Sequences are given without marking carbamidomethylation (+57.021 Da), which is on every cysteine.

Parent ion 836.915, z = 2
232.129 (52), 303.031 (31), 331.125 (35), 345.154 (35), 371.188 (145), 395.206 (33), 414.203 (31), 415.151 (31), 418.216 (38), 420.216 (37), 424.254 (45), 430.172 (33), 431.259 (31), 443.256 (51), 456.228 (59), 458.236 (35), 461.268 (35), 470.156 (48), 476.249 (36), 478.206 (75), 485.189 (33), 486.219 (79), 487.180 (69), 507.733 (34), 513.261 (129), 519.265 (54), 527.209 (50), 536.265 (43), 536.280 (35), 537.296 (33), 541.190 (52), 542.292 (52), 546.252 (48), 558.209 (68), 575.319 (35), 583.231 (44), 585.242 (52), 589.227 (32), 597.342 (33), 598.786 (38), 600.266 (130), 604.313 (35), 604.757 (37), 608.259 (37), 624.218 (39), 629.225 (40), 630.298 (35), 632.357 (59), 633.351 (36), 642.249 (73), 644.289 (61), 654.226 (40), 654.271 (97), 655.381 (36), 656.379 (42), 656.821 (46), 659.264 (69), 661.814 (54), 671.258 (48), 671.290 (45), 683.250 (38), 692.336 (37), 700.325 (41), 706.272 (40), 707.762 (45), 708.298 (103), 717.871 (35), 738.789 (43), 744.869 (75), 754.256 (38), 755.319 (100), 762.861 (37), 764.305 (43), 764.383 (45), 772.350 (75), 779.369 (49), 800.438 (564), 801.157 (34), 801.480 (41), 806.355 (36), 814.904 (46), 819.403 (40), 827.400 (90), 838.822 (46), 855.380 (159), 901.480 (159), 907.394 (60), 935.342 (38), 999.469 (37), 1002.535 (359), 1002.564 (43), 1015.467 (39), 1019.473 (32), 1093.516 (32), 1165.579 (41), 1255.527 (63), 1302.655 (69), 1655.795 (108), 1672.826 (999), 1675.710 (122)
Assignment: IAADDNATTPALTGWR
ID confidence: 0.99
Next best: none close
Modified residues: none | Molecular formula: C72H113N21O25 | Calculated mass: 1671.8216 Da | Bond coverage: 10 of 15 | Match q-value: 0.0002 | Observed mass: 1671.815 Da | Residues whose order the peaks leave open: I1-A2, A3-D4, P10-A11, G14-R16
Annotated peaks:
  345.15 int TGW
  371.19 b4
  418.22 y3
  458.24 int LTGW
  486.22 b5
  519.27 y4
  537.30 y10 2+
  583.23 b6-NH3
  600.27 b6
  632.36 y5
  654.27 b7-NH3
  671.29 b7
  700.33 y13-H2O 2+
  744.87 y14 2+
  755.32 b8-NH3
  772.35 b8
  800.44 y7
  855.38 b9-H2O
  901.48 y8
  1002.54 y9
  1302.66 y12
  1672.83 parent

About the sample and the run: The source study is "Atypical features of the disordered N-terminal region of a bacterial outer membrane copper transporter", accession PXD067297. The biological material was derived from Caulobacter vibrioides NA1000. Conditions of this sample: strain: NA1000; medium: PYE. Digestion was done with trypsin. MS used: timsTOF Pro.